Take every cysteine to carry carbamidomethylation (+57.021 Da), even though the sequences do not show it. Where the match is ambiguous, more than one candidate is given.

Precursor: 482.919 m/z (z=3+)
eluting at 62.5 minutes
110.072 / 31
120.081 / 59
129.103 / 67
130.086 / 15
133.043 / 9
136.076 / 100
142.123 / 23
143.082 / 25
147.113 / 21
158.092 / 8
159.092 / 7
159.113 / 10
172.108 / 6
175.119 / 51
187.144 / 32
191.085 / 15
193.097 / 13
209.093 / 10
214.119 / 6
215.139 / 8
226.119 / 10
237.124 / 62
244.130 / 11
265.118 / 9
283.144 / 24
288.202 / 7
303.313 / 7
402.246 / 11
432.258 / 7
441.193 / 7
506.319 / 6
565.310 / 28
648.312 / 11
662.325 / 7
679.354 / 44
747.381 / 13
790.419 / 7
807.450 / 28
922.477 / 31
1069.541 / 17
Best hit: ITYFDKNYNLR, confident, 99%
Chemical formula: C67H99N17O19
Monoisotopic mass: 1445.7303 Da
Matched intensity: 60%
From protein: Dedicator of cytokinesis protein 7 (Dock7, Q8R1A4)
Protein positions: 1919-1929
Species: Mus musculus
Neutral mass: 1445.735 Da
Labelled peaks: F immonium 120.08 | Y immonium 136.08 | y1-NH3 158.09 | y1 175.12 | a2 187.14 | b2 215.14 | int TY-CO 237.12 | int DK 244.13 | int TY 265.12 | y2 288.20 | y3 402.25 | y4 565.31 | y5-NH3 662.33 | y5 679.35 | y6-NH3 790.42 | y6 807.45 | y7 922.48 | y8 1069.54

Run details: Sample organism: Mus musculus. Conditions of this sample: strain: C57BL/6J; material: isolated lung alveolar type 2 cells; genotype: Sftpc I73T knock-in (I73T/CreERT). Peptides were produced with trypsin as the protease. The spectra come from Q Exactive HF, and fragmentation was by HCD.